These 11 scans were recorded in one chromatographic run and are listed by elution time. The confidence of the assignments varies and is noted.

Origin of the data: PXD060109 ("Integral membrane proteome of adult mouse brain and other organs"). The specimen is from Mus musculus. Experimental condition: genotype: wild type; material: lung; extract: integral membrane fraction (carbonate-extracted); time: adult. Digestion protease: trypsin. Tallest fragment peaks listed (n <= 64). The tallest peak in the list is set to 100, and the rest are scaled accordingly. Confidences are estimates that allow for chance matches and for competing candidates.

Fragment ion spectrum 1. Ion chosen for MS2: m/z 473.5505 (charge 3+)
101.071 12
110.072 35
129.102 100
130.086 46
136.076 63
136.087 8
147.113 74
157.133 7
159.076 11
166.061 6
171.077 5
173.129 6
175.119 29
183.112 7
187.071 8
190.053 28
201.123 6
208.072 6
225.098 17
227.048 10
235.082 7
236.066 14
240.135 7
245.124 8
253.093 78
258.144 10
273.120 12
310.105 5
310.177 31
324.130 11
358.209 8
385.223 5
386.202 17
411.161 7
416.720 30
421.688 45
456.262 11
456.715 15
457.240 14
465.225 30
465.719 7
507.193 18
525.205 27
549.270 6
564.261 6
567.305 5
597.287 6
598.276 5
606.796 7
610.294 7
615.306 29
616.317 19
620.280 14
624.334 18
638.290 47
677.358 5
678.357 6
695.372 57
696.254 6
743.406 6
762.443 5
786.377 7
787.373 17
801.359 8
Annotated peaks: no assignments
Putative IDs: unassigned

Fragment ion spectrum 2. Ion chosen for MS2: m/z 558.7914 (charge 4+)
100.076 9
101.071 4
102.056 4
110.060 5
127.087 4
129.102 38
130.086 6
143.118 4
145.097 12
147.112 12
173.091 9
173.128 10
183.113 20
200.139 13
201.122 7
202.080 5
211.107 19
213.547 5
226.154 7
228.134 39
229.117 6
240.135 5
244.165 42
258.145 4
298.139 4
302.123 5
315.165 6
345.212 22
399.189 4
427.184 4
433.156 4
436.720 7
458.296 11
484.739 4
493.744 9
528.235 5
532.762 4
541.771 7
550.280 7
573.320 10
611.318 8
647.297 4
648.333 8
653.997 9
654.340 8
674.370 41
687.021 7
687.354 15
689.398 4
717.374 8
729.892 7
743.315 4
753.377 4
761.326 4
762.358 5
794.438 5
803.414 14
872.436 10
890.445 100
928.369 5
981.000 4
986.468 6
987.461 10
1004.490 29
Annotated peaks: no assignments
Putative IDs: not identified

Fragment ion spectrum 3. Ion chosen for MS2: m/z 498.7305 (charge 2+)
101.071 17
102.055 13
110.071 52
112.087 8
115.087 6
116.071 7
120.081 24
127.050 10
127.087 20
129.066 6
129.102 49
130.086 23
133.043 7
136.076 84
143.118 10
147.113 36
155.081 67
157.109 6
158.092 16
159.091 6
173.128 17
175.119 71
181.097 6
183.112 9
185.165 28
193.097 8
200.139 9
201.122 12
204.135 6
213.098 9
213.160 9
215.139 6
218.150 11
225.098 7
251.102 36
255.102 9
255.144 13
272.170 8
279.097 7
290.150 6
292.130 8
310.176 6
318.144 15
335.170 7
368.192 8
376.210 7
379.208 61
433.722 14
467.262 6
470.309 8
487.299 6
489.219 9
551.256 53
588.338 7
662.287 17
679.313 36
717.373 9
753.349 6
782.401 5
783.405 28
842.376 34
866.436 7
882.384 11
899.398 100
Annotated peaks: no assignments
Putative IDs: no confident match

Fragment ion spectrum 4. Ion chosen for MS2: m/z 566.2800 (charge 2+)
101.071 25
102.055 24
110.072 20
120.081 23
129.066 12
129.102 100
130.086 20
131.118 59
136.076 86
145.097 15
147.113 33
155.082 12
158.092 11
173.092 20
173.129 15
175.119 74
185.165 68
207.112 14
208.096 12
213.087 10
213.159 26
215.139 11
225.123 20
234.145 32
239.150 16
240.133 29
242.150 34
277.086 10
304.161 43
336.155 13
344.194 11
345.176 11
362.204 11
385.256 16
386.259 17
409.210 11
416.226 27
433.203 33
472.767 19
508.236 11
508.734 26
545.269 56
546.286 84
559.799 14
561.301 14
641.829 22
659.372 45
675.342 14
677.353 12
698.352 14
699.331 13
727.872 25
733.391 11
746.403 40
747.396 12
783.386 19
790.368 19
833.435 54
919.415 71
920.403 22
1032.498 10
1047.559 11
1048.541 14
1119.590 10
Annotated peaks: no assignments
Putative IDs: no peptide assigned

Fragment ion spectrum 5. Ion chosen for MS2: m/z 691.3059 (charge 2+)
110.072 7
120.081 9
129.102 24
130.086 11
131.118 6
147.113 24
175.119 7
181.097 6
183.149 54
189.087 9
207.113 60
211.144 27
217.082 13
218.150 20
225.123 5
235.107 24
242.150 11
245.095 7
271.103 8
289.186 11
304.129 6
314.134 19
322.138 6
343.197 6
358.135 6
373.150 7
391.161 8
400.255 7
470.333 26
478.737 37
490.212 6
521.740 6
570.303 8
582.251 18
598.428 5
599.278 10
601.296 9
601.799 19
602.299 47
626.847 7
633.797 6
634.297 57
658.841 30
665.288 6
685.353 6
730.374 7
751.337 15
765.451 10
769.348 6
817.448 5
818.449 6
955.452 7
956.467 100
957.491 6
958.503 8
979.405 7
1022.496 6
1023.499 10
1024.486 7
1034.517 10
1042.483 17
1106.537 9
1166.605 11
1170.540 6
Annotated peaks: no assignments
Putative IDs: none found

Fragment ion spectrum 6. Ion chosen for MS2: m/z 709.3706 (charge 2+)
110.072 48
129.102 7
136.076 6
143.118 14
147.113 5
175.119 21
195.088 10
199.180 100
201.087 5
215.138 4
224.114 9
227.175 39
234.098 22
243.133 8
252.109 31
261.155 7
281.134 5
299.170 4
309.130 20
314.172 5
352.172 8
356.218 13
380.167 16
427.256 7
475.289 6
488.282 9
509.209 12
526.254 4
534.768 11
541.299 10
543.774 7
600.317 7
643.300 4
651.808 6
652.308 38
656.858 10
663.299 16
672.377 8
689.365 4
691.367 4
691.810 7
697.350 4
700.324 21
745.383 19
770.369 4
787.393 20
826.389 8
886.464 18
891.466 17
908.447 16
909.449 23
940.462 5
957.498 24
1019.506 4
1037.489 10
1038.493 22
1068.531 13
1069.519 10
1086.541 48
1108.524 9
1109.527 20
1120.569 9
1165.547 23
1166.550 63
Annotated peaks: no assignments
Putative IDs: unidentified

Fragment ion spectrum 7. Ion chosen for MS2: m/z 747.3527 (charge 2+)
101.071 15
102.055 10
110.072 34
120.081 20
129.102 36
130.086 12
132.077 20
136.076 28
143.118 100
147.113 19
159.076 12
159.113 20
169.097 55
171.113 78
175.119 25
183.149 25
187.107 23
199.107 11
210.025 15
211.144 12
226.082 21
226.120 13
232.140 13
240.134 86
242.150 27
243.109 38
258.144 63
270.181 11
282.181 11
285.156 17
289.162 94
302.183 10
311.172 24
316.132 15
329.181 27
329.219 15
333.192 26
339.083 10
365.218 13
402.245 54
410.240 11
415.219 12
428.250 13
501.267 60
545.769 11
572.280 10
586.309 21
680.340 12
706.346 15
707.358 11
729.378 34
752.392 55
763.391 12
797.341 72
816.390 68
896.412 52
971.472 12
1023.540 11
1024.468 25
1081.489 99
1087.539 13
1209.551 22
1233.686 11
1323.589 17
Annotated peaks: no assignments
Putative IDs: no reliable match
Part of the spectrum fits: VSAVAVAPTSVHSSVGHTPIATVPAM[Oxidation]PQEK/4 at m/z 746.89, with y1 147.113, b2 187.107, b3 258.144, b5 428.250, y4 501.267, y7 816.390, y10 1087.539

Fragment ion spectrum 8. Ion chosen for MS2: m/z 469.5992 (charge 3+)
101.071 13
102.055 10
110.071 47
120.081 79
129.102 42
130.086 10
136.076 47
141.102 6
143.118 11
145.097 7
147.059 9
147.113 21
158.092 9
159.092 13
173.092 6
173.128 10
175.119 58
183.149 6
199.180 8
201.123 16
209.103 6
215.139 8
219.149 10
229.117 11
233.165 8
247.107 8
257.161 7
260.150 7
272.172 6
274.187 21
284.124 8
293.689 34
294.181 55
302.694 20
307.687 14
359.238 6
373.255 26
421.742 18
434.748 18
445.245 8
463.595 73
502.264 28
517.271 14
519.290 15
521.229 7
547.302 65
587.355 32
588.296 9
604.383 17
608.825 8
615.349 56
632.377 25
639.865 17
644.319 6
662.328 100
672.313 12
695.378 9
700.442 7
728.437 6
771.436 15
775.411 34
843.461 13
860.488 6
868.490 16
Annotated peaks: no assignments
Putative IDs: unassigned

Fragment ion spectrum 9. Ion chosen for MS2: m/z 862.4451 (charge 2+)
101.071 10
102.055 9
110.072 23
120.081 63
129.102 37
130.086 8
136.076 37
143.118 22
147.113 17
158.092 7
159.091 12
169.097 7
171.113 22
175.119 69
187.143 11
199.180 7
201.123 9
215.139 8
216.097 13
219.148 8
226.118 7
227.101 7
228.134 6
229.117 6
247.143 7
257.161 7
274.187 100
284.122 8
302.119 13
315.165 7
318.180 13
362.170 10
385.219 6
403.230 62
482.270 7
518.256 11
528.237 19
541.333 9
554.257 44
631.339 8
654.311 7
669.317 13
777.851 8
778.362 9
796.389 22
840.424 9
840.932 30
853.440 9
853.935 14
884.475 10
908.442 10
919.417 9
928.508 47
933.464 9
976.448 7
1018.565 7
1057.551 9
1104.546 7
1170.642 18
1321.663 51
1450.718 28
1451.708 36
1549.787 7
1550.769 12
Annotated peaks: no assignments
Putative IDs: unknown

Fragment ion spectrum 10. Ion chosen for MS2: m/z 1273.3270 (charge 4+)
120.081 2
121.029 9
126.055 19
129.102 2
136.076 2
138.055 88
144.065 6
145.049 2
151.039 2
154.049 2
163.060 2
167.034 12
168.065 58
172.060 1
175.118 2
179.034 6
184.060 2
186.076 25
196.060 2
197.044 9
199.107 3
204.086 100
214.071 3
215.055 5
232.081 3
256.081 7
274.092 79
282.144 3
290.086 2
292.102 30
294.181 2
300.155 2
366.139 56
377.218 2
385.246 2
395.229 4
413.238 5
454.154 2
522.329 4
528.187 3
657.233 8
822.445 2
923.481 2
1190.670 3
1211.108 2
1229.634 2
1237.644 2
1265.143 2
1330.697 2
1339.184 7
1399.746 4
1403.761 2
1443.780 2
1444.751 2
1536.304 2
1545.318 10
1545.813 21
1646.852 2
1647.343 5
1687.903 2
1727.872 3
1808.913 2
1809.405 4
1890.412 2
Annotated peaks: no assignments
Putative IDs: none found

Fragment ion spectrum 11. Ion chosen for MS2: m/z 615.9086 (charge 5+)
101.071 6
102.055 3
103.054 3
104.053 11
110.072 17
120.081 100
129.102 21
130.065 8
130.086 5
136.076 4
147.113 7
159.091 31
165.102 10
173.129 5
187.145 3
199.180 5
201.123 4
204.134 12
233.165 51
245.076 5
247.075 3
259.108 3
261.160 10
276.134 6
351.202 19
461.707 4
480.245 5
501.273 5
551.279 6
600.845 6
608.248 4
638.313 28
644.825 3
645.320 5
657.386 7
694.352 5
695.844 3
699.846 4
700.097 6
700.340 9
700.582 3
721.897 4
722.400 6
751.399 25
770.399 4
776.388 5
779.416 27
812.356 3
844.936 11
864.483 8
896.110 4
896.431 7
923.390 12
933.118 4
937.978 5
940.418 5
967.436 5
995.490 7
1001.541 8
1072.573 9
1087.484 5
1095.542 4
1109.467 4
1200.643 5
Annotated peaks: no assignments
Putative IDs: no confident match